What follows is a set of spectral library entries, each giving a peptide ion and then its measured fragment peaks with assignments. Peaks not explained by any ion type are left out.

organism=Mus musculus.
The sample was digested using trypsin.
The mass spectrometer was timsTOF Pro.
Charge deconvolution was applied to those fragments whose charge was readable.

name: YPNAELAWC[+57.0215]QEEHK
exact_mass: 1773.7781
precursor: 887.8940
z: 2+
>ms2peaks
[1774.782] 100 (precursor)
[1611.720] 8 (y13)
[575.244] 4 (b5)
[830.343] 4 (y6)
[1087.461] 3 (y8)
[688.327] 3 (b6)
[731.371] 2 (a7)
[759.363] 2 (b7)
[1016.421] 2 (y7)
[1628.671] 2 (b13)
[1088.445] 1 (b9-17)
[375.165] 1 (b3)
Conf.: 0.99